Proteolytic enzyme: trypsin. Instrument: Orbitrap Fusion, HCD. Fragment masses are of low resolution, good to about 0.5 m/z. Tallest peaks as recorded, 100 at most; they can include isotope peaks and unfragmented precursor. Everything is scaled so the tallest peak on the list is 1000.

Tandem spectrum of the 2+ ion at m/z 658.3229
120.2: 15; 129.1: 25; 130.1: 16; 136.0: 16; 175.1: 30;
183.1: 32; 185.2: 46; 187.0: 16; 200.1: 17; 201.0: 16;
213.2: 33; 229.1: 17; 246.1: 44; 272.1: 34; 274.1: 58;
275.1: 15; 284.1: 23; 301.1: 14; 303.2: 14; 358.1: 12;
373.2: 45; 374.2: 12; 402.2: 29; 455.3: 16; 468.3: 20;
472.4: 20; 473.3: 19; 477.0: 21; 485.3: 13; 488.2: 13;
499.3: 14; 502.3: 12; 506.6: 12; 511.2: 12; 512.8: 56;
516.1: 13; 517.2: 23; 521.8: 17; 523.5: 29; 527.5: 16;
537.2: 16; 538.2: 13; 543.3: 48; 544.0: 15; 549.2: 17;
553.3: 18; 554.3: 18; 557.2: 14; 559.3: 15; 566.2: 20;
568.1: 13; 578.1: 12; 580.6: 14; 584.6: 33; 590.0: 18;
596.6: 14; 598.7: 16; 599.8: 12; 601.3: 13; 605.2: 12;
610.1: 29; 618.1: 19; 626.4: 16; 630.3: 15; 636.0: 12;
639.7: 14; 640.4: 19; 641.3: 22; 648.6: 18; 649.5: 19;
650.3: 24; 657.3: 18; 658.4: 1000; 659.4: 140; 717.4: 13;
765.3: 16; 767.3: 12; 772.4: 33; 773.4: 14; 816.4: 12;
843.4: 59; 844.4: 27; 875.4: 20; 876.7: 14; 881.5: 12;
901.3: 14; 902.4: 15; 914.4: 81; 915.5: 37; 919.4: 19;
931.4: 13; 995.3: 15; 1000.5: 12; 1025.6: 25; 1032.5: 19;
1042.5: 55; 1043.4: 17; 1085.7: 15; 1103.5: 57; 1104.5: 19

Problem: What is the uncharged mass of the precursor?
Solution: By the relation M = (m/z − 1.00728) × 2, M is 1314.631 Da.

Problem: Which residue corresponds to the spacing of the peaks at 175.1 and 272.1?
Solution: The interval measures 97.0 and matches proline (P), residue mass 97.1.

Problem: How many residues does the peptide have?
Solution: The peptide is 12 residues long.

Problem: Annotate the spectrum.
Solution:
175.1: y1
272.1: y2
373.2: y3
543.3: y5
772.4: y7
843.4: y8
914.4: y9
1042.5: y10
521.8: y10^2
274.1: b2
402.2: b3
641.3: b6-H2O
246.1: a2
649.5: prec-H2O^2
650.3: prec-NH3^2
1043.4: y10 isotope

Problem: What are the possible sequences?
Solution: SWQAADNAVTPR (0.99)